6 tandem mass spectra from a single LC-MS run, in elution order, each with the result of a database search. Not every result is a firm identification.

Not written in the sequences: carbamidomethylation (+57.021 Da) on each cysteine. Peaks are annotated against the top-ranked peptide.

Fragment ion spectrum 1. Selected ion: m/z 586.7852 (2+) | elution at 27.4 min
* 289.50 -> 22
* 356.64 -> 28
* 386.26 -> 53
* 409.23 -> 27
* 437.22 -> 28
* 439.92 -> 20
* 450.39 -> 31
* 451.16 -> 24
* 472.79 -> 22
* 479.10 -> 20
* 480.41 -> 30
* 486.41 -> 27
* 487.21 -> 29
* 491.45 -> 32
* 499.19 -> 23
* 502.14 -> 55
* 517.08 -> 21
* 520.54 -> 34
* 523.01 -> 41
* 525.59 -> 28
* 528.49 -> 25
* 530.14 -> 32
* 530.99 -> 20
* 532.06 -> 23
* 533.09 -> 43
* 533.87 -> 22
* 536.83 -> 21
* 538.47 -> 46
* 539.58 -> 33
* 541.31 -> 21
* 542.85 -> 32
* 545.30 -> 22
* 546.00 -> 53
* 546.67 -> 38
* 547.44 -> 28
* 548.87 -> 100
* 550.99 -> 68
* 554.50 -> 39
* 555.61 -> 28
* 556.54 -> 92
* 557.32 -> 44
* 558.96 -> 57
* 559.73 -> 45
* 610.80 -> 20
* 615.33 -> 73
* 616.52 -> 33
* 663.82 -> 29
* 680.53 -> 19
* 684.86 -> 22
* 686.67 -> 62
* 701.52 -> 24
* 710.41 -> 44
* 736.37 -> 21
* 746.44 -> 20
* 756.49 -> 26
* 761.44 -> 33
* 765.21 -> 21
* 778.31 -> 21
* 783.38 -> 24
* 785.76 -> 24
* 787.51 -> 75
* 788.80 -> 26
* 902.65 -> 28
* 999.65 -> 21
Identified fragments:
487.21  y4
787.51  y7
902.65  y8
530.14  y10^2
386.26  b4
783.38  b8
Best candidate: NGVDSNVPSQR, low

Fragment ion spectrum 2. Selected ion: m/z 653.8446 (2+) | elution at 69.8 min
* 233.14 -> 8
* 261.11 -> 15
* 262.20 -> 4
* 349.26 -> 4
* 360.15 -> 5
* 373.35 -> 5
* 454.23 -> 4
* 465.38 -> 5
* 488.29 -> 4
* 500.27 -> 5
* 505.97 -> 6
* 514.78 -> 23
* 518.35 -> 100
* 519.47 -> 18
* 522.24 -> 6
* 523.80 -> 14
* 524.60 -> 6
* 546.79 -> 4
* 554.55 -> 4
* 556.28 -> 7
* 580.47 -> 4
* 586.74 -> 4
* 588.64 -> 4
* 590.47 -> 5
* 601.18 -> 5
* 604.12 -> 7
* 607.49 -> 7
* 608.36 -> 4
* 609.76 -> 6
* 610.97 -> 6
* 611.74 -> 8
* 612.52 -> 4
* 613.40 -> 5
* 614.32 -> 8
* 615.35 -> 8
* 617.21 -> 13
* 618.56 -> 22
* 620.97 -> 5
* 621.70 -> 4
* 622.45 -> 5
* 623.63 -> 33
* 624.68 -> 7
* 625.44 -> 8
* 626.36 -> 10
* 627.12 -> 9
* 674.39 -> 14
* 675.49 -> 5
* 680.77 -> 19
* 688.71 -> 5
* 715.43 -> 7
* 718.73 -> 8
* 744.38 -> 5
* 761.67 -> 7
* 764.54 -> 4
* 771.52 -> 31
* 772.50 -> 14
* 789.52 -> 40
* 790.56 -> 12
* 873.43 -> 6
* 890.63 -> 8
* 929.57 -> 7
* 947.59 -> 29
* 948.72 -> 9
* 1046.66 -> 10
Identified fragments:
674.39  y6
789.52  y7
890.63  y8
947.59  y9
1046.66  y10
523.80  y10^2
580.47  y11^2
261.11  b2
873.43  y8-17
929.57  y9-18
615.35  b6-18
771.52  b8-18
518.35  y4 or b5
675.49  y6 13C
772.50  b8-18 13C
790.56  y7 13C
948.72  y9 13C
Best candidate: FLVGTDGVPVM[Oxidation]R, high
PTMs: oxidation on M11
Matched intensity: 47%
Bonds covered: 6 of 11
Species: Gallus gallus

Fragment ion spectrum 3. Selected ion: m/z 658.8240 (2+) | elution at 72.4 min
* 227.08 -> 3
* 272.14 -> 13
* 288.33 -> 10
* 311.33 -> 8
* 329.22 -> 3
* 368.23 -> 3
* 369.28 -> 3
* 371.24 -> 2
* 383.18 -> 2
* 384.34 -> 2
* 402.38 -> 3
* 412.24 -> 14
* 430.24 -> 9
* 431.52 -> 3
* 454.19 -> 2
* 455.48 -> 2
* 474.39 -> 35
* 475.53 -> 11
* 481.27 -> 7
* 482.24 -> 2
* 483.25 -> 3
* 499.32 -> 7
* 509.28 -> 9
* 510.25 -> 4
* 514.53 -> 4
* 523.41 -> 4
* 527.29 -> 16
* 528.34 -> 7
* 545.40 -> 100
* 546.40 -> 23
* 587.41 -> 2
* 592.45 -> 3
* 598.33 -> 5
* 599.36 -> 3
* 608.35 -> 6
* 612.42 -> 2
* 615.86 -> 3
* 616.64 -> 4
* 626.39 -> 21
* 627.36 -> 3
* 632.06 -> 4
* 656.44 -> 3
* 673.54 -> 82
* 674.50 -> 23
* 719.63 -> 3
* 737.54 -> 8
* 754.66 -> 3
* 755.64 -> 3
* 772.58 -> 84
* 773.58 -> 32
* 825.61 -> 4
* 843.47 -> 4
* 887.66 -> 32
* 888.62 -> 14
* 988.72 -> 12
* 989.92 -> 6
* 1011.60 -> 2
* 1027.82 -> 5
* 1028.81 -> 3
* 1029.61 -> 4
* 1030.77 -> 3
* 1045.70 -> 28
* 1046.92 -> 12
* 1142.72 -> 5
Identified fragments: no ion series assigned
Best candidate: no confident match

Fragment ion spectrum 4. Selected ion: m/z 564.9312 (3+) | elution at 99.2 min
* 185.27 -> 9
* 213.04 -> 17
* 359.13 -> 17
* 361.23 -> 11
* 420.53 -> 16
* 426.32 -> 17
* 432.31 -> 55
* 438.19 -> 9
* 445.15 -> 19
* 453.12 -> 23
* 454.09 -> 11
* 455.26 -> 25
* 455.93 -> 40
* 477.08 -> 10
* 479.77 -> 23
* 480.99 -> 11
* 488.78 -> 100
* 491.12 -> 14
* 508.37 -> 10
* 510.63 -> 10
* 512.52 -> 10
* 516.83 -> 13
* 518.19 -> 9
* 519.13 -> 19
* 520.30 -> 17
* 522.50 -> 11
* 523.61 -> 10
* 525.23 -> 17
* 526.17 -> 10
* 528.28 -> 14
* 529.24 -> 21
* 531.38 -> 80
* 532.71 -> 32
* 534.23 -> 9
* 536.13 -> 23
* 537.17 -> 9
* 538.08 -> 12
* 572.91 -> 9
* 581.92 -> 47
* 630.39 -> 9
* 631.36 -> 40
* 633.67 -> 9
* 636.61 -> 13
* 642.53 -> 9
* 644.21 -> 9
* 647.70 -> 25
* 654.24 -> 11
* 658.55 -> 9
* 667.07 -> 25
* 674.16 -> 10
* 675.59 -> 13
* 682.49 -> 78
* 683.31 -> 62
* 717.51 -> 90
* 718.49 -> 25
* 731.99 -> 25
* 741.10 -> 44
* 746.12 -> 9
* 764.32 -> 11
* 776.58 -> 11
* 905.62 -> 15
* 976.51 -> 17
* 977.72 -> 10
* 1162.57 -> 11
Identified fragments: no ion series assigned
Best candidate: no peptide assigned

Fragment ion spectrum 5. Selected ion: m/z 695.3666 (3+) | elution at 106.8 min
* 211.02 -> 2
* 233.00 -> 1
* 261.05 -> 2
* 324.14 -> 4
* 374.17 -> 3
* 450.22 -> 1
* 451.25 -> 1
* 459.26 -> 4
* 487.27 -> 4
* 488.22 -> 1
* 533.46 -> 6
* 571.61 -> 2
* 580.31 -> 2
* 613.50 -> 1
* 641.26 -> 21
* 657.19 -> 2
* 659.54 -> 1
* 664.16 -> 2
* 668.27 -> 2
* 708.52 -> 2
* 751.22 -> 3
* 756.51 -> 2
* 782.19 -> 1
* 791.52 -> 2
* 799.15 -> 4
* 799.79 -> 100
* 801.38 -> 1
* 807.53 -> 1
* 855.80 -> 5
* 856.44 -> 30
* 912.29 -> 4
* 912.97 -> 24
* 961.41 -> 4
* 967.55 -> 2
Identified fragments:
580.31  y4
708.52  y5
967.55  y7
751.22  y11^2
799.79  y12^2
533.46  y12^3
856.44  y13^2
912.97  y14^2
641.26  y15^3
374.17  b3
487.27  b4
459.26  a4
488.22  b4 13C
Best candidate: YPILPEYLQCVKELYR, fairly high
PTMs: only the fixed ones
Matched intensity: 82%
Bonds covered: 8 of 15

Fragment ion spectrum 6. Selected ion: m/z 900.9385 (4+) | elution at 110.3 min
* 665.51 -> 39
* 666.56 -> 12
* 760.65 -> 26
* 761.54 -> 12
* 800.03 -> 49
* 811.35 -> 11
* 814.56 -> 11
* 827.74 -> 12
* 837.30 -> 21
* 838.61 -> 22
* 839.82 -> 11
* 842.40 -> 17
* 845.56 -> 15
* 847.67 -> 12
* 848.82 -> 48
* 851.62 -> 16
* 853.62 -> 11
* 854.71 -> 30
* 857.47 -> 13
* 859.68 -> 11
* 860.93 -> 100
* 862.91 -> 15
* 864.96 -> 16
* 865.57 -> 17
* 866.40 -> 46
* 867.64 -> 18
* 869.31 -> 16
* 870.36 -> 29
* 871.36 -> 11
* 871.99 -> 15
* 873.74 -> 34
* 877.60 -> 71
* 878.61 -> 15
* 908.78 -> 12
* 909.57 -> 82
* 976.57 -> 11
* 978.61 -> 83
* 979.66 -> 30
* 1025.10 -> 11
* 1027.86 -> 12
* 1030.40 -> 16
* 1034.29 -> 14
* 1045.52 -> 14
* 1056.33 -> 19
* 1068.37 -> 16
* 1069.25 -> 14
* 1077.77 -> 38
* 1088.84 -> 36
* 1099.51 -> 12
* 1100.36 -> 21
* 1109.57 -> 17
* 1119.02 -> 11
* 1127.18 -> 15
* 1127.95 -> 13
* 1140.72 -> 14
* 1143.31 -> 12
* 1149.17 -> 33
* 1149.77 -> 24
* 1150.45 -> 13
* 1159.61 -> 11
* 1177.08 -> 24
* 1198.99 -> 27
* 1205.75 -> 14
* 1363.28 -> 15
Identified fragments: no ion series assigned
Best candidate: not identified

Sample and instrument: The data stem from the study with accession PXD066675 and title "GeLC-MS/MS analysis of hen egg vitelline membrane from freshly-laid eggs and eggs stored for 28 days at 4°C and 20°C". Sample origin: Gallus gallus. The study asks how the proteome of the hen egg vitelline membrane changes during 28 days of egg storage at 4 °C and at 20 °C. Membranes from freshly laid eggs and from stored eggs were pooled (six pools of four eggs per condition) and analysed by label-free GeLC-MS/MS in technical triplicate. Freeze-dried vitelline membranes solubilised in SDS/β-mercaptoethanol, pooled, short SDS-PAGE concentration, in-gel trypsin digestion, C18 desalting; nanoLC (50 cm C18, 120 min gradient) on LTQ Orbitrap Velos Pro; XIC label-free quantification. Conditions of this sample: strain: Lohmann Tradition laying hens; material: egg vitelline membrane; time: 28 days storage; treatment: storage at 4 °C. Enzymatic digestion was performed using trypsin. MS instrument: LTQ Orbitrap Velos. MS2 resolution: low (0.5 m/z tolerance).